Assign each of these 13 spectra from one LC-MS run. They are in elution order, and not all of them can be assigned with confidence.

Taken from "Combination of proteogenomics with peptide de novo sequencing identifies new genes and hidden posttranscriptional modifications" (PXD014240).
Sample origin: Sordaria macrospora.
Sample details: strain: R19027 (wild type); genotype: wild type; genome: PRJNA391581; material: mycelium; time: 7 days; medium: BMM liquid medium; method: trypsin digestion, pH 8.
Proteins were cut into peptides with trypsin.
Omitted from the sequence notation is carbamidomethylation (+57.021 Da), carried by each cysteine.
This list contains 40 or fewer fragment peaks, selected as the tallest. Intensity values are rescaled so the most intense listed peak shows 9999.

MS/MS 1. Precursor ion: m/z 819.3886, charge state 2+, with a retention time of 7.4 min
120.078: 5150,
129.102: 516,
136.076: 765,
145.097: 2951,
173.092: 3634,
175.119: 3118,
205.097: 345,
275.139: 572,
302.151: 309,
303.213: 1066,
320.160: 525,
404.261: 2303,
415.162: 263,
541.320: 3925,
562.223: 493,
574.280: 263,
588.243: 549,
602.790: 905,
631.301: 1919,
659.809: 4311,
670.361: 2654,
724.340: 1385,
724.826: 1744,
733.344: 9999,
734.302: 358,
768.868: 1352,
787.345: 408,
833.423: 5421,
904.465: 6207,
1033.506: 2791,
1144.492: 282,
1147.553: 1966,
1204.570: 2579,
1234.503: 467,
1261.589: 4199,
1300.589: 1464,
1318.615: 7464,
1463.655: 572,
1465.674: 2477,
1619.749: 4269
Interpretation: TAFGGGNEAYEHTKR
Confidence: firm, 99%
Assigned peaks: 175.119 -> y1, 303.213 -> y2, 404.261 -> y3, 541.320 -> y4, 670.361 -> y5, 833.423 -> y6, 904.465 -> y7, 1033.506 -> y8, 1147.553 -> y9, 574.280 -> y9++, 1204.570 -> y10, 602.790 -> y10++, 1261.589 -> y11, 631.301 -> y11++, 1318.615 -> y12, 659.809 -> y12++, 1465.674 -> y13, 733.344 -> y13++, 768.868 -> y14++, 173.092 -> b2, 320.160 -> b3, 734.302 -> b8, 1234.503 -> b12, 1463.655 -> b14, 1300.589 -> y12-H2O, 724.340 -> y13-H2O++, 724.826 -> y13-NH3++, 302.151 -> b3-H2O, 588.243 -> b7-NH3, 787.345 -> b9-H2O, 145.097 -> a2, 205.097 -> internal-FG, 136.076 -> imm(Y)

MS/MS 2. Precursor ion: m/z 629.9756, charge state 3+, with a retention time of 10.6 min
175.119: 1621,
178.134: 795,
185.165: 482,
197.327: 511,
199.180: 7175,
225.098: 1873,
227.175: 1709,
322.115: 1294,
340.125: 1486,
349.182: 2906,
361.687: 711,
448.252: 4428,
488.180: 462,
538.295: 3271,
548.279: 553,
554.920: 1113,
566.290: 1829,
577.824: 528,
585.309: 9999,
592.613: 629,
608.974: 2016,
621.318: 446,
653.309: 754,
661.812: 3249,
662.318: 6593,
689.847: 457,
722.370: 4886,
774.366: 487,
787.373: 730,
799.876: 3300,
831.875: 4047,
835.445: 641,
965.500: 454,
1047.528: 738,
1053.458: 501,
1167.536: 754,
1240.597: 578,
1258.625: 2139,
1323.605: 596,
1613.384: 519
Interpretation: LIDSHPNM[+15.9949]ELHHVSSR
Confidence: firm, 99%
Assigned peaks: 175.119 -> y1, 349.182 -> y3, 448.252 -> y4, 585.309 -> y5, 722.370 -> y6, 361.687 -> y6++, 835.445 -> y7, 661.812 -> y11++, 227.175 -> b2, 566.290 -> b5, 1053.458 -> b9, 1047.528 -> y9-CH4SO, 1258.625 -> y11-CH4SO, 653.309 -> y11-NH3++, 548.279 -> b5-H2O, 199.180 -> a2, 538.295 -> a5, 225.098 -> internal-SH, 322.115 -> internal-DSH-H2O, 340.125 -> internal-DSH, 488.180 -> internal-PNM[+15.9949]E

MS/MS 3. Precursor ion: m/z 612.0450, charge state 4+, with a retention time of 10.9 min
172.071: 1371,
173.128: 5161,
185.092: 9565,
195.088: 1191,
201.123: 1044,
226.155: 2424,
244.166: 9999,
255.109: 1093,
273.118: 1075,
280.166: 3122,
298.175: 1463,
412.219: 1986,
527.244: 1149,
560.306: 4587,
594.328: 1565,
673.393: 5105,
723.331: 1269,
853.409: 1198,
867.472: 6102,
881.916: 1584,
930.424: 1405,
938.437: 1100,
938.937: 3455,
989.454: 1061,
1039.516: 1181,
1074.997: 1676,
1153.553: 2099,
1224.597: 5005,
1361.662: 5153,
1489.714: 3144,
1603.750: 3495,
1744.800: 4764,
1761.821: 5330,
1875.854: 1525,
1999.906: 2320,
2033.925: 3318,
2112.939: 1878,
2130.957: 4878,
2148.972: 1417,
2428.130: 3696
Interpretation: PSINGTNGTNGAHANGDGHINTTPK
Confidence: firm, 99%
Assigned peaks: 244.166 -> y2, 560.306 -> y5, 673.393 -> y6, 867.472 -> y8, 1039.516 -> y10, 1153.553 -> y11, 1224.597 -> y12, 1361.662 -> y13, 1489.714 -> y15, 1603.750 -> y16, 1761.821 -> y18, 1875.854 -> y19, 938.437 -> y19++, 2033.925 -> y21, 185.092 -> b2, 298.175 -> b3, 412.219 -> b4, 1999.906 -> b21, 226.155 -> y2-H2O, 1744.800 -> y18-NH3, 2130.957 -> y22-NH3, 280.166 -> b3-H2O, 723.331 -> b8-H2O, 172.071 -> internal-NG, 173.128 -> internal-SI-CO, 195.088 -> internal-GH, 201.123 -> internal-SI, 255.109 -> internal-NGT-H2O, 273.118 -> internal-NGT

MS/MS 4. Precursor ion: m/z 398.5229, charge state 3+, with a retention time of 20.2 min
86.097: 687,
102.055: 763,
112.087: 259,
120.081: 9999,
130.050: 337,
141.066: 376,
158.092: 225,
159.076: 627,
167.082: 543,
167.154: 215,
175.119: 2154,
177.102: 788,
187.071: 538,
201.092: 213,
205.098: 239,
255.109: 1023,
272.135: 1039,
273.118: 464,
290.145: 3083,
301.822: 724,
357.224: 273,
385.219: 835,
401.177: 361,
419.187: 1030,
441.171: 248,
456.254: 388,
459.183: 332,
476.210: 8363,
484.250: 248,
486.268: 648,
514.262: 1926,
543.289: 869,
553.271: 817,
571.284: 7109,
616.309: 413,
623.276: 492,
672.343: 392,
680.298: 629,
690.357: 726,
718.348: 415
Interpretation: DRLEGFGEDR
Confidence: firm, 99%
Assigned peaks: 175.119 -> y1, 290.145 -> y2, 419.187 -> y3, 476.210 -> y4, 623.276 -> y5, 680.298 -> y6, 272.135 -> b2, 385.219 -> b3, 514.262 -> b4, 571.284 -> b5, 718.348 -> b6, 158.092 -> y1-NH3, 273.118 -> y2-NH3, 401.177 -> y3-H2O, 201.092 -> y3-H2O++, 459.183 -> y4-NH3, 255.109 -> b2-NH3, 553.271 -> b5-H2O, 357.224 -> a3, 486.268 -> a4, 543.289 -> a5, 690.357 -> a6, 159.076 -> internal-EG-CO, 177.102 -> internal-GF-CO, 187.071 -> internal-EG, 205.098 -> internal-GF, 456.254 -> internal-RLEG, 86.097 -> imm(L/I), 102.055 -> imm(E), 112.087 -> imm(R-NH3), 120.081 -> imm(F)

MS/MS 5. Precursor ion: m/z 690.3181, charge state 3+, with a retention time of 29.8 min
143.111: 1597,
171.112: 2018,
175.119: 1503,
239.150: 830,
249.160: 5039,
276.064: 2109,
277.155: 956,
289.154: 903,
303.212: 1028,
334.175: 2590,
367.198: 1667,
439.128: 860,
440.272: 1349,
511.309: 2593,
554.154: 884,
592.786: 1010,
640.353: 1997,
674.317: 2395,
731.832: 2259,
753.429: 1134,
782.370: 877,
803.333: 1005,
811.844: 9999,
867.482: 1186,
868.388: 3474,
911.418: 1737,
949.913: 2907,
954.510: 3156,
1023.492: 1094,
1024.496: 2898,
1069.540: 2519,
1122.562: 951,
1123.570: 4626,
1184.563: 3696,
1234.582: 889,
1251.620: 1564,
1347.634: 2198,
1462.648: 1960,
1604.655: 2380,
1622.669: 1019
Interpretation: AVYICDYDDSNLEAHKR
Confidence: firm, 99%
Assigned peaks: 175.119 -> y1, 303.212 -> y2, 440.272 -> y3, 511.309 -> y4, 640.353 -> y5, 753.429 -> y6, 867.482 -> y7, 954.510 -> y8, 1069.540 -> y9, 1184.563 -> y10, 592.786 -> y10++, 1347.634 -> y11, 674.317 -> y11++, 1462.648 -> y12, 731.832 -> y12++, 1622.669 -> y13, 811.844 -> y13++, 868.388 -> y14++, 949.913 -> y15++, 171.112 -> b2, 334.175 -> b3, 1604.655 -> y13-H2O, 803.333 -> y13-NH3++, 249.160 -> internal-YI-CO, 276.064 -> internal-CD, 277.155 -> internal-YI, 439.128 -> internal-CDY, 554.154 -> internal-CDYD

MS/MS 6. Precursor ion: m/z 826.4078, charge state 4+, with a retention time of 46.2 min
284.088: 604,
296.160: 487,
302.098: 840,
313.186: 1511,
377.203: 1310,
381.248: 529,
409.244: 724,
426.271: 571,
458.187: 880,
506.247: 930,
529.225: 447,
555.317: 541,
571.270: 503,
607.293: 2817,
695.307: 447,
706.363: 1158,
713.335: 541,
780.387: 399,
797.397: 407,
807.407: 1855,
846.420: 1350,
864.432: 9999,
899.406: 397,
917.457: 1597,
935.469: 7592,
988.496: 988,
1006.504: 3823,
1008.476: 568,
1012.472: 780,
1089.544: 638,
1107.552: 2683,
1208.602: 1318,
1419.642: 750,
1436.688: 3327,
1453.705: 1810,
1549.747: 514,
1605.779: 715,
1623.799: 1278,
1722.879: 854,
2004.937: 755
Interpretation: QALLENQNNKDNAIGVEGDATTAAGTVTETEK
Confidence: firm, 99%
Assigned peaks: 377.203 -> y3, 506.247 -> y4, 607.293 -> y5, 706.363 -> y6, 807.407 -> y7, 864.432 -> y8, 935.469 -> y9, 1006.504 -> y10, 1107.552 -> y11, 1208.602 -> y12, 313.186 -> b3, 426.271 -> b4, 555.317 -> b5, 1453.705 -> b13, 1623.799 -> b15, 1722.879 -> b16, 846.420 -> y8-H2O, 917.457 -> y9-H2O, 988.496 -> y10-H2O, 1089.544 -> y11-H2O, 296.160 -> b3-NH3, 409.244 -> b4-NH3, 780.387 -> b7-NH3, 1008.476 -> b9-NH3, 1436.688 -> b13-NH3, 284.088 -> internal-EGD-H2O, 302.098 -> internal-EGD

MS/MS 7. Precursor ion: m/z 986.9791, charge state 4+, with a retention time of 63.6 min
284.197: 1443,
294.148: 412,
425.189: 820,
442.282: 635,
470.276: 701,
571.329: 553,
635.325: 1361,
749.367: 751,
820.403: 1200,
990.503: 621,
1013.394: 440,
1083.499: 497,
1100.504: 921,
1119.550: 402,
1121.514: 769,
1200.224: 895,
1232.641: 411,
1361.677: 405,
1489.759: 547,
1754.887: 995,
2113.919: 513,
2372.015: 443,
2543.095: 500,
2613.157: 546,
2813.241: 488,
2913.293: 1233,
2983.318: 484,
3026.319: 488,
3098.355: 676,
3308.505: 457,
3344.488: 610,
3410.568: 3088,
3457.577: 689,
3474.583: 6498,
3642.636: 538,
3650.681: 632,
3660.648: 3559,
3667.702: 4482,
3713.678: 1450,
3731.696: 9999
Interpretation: IVAWLDENQQATREEYEDHQKELEAVANPIMM[+15.9949]K
Confidence: fair, 80%
Other candidates: IVAWLDENQQATREEYEDHQKELEAVANPIM[+15.9949]MK - speculative, 10%
These differ only in where the modification sits.
Assigned peaks, assuming the first: 294.148 -> y2, 425.189 -> y3, 635.325 -> y5, 749.367 -> y6, 820.403 -> y7, 990.503 -> y9, 1119.550 -> y10, 1232.641 -> y11, 1361.677 -> y12, 1489.759 -> y13, 1754.887 -> y15, 1121.514 -> y28+++, 284.197 -> b3, 470.276 -> b4, 571.329 -> y5-CH4SO, 3344.488 -> y28-H2O, 3457.577 -> y29-H2O, 442.282 -> a4

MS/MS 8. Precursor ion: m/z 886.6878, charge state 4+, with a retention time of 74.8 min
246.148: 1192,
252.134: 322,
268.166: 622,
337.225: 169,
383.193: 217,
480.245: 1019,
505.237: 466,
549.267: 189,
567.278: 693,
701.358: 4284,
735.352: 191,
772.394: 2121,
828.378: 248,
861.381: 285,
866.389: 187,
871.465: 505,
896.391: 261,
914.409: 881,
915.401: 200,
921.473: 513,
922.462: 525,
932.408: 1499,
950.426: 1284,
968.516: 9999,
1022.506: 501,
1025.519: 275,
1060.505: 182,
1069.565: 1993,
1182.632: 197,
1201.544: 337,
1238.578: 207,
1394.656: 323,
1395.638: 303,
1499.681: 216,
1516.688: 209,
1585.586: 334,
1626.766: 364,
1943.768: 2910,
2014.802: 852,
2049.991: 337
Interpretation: GGIGSSTSMTAPPGIDSPSGITSESSLTPVAPVSGDAR
Confidence: good, 90%
Assigned peaks: 505.237 -> y5, 701.358 -> y7, 772.394 -> y8, 871.465 -> y9, 968.516 -> y10, 1069.565 -> y11, 950.426 -> b11, 1201.544 -> b14, 1516.688 -> b17, 861.381 -> b10-H2O, 932.408 -> b11-H2O, 252.134 -> internal-PPG, 268.166 -> internal-PGI, 383.193 -> internal-PGID, 480.245 -> internal-PPGID, 567.278 -> internal-PPGIDS

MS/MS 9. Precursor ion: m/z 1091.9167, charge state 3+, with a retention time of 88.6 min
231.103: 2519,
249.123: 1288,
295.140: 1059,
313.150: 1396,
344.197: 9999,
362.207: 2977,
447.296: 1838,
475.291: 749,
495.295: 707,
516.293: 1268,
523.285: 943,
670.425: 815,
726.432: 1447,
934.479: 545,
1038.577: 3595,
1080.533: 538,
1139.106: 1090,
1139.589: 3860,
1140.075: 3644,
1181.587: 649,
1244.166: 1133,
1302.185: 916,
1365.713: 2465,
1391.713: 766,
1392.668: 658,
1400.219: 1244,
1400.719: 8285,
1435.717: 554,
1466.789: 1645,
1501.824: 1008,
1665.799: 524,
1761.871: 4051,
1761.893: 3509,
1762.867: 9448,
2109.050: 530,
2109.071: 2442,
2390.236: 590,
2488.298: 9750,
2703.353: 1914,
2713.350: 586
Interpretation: FTLIPTNPLPAPLHPPSDLATGSQNSVFVSR
Confidence: good, 90%
Assigned peaks: 1080.533 -> y10, 1181.587 -> y11, 1365.713 -> y13, 1761.871 -> y17, 2109.071 -> y20, 2390.236 -> y23, 1244.166 -> y24++, 1400.219 -> y27++, 249.123 -> b2, 362.207 -> b3, 475.291 -> b4, 1391.713 -> y27-NH3++, 344.197 -> b3-H2O, 447.296 -> a4, 295.140 -> internal-PTN-H2O, 313.150 -> internal-PTN, 516.293 -> internal-PAPLH, 523.285 -> internal-PTNPL

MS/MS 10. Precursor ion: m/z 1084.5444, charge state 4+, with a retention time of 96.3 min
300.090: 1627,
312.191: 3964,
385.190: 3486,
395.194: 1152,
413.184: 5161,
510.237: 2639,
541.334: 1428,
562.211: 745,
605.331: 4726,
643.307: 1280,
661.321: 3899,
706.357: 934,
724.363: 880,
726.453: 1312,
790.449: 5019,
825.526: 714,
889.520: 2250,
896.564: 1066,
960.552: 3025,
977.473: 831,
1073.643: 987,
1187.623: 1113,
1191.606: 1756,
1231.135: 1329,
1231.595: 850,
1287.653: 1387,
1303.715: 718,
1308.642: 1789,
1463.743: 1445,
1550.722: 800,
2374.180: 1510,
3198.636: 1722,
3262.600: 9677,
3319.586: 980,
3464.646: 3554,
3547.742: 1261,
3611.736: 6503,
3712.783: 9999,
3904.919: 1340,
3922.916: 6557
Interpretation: [-17.0265]-QGMLPLTFSDPADYDKLSPEDKVDILCTELAVGKPITM[+15.9949]K
Confidence: good, 90%
Assigned peaks: 395.194 -> y3, 605.331 -> y5, 790.449 -> y7, 889.520 -> y8, 960.552 -> y9, 1073.643 -> y10, 1303.715 -> y12, 1463.743 -> y13, 3262.600 -> y29, 3611.736 -> y32, 3712.783 -> y33, 3922.916 -> y35, 413.184 -> b4, 510.237 -> b5, 724.363 -> b7, 541.334 -> y5-CH4SO, 726.453 -> y7-CH4SO, 3198.636 -> y29-CH4SO, 3904.919 -> y35-H2O, 706.357 -> b7-H2O, 385.190 -> a4, 312.191 -> internal-PLT, 562.211 -> internal-PADYD, 661.321 -> internal-PLTFSD

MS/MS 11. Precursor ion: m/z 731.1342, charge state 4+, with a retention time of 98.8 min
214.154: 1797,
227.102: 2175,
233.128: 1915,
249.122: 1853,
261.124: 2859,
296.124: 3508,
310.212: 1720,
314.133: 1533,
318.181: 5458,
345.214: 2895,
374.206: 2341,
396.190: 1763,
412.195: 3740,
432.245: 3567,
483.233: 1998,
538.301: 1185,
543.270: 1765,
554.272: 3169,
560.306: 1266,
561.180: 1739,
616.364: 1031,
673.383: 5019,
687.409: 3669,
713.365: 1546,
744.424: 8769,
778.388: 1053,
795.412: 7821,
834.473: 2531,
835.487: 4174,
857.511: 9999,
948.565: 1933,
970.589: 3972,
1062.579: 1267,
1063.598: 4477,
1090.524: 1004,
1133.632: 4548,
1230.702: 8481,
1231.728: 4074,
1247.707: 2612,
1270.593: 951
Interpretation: QIPWQAAPESIGYSYPYILALQSPTK
Confidence: good, 90%
Assigned peaks: 345.214 -> y3, 432.245 -> y4, 560.306 -> y5, 673.383 -> y6, 744.424 -> y7, 857.511 -> y8, 970.589 -> y9, 1230.702 -> y11, 795.412 -> b7, 543.270 -> y5-NH3, 778.388 -> b7-NH3, 1090.524 -> b10-H2O, 214.154 -> a2, 227.102 -> internal-PE, 233.128 -> internal-YP-CO, 261.124 -> internal-YP, 296.124 -> internal-PES-H2O, 314.133 -> internal-PES, 374.206 -> internal-PYI, 412.195 -> internal-PWQ, 483.233 -> internal-PWQA, 554.272 -> internal-PWQAA

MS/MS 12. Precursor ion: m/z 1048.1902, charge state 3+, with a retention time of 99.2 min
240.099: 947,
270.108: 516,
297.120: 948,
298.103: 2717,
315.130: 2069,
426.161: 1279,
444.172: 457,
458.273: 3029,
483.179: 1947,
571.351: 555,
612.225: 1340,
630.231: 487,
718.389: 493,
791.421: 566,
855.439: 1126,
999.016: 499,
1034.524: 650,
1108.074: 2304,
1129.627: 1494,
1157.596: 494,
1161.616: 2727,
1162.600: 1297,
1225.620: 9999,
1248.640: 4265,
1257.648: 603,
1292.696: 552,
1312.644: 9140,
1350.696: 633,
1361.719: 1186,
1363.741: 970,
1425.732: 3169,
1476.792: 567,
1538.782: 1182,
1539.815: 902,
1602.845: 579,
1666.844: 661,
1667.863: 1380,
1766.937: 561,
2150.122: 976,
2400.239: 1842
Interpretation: EGEQGELSVFATEVQLLSPCLHM[+15.9949]LPSVR
Confidence: good, 90%
Assigned peaks: 458.273 -> y4, 571.351 -> y5, 718.389 -> y6, 855.439 -> y7, 1225.620 -> y10, 1312.644 -> y11, 1425.732 -> y12, 1666.844 -> y14, 2400.239 -> y21, 444.172 -> b4, 630.231 -> b6, 1161.616 -> y10-CH4SO, 1248.640 -> y22-NH3++, 298.103 -> b3-H2O, 426.161 -> b4-H2O, 483.179 -> b5-H2O, 612.225 -> b6-H2O, 297.120 -> internal-GEQ-H2O, 315.130 -> internal-GEQ

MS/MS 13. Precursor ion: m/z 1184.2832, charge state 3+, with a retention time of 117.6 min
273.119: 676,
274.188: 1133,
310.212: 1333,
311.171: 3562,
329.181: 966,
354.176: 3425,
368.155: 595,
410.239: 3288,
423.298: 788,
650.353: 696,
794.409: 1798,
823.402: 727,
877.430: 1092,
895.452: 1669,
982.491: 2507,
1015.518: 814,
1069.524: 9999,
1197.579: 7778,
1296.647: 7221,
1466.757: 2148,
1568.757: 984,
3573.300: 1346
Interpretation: IQSVPLVIGQFMEAIDQNTGIVQSSTGSNYVVR
Confidence: good, 90%
Assigned peaks: 274.188 -> y2, 650.353 -> y5, 794.409 -> y7, 895.452 -> y8, 982.491 -> y9, 1069.524 -> y10, 1197.579 -> y11, 1296.647 -> y12, 1466.757 -> y14, 329.181 -> b3, 311.171 -> b3-H2O, 410.239 -> b4-H2O, 273.119 -> internal-NTG, 310.212 -> internal-VPL, 423.298 -> internal-PLVI